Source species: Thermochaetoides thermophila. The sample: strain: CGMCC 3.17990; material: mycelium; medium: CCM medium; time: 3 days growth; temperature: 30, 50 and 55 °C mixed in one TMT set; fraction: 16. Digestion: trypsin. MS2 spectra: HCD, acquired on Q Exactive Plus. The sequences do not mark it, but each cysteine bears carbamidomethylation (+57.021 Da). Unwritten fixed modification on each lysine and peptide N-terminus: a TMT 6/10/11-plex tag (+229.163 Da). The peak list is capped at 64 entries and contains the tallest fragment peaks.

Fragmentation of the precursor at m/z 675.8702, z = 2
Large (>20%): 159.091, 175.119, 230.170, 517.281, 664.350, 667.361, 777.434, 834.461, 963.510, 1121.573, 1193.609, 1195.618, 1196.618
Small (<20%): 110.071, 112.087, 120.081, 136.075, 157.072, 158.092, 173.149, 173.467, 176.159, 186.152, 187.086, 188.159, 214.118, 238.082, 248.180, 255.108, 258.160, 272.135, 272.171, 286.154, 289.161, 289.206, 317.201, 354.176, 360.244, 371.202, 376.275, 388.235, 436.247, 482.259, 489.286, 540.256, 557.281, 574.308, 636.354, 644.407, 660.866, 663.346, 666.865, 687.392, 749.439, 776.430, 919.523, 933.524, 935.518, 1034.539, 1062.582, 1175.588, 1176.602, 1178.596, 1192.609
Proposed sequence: SAEFLWVNR
Probability: 99%
Modified residues: only the fixed ones
Molecular formula: C60[13C]4H96N15[15N]O16
Precursor mass error: -2.7 ppm
Bonds covered: 8 of 8
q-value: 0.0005
Protein: Terpene cyclase/mutase family member (CTHT_0027770, G0S783)
Residues: 395-403
Species: Chaetomium thermophilum
Measured neutral mass: 1349.726 Da
Identified fragments: y1 +R = 175.119 | y2 +N = 289.161 | y4 +WV = 574.308 | y5 +L = 687.392 | y6 +F = 834.461 | y7++ +E = 482.259 | y8 +A = 1034.539 | b1 +S = 317.201 | b2 +A = 388.235 | b3 +E = 517.281 | b4 +F = 664.350 | b5 +L = 777.434 | b6 +W = 963.510 | b7 +V = 1062.582 | y1-NH3 = 158.092 | y2-NH3 = 272.135 | y3-NH3 = 371.202 | y4-NH3 = 557.281 | a1 = 289.206 | a2 = 360.244 | a3 = 489.286 | a4 = 636.354 | a5 = 749.439 | a6 = 935.518 | precursor-H2O++ = 666.865 | precursor-NH3++ = 667.361 | internal VN = 214.118 | internal WV-CO = 258.160 | internal WV = 286.154 | imm R-NH3 = 112.087 | imm F = 120.081 | imm W = 159.091 | cleaved tag = 230.170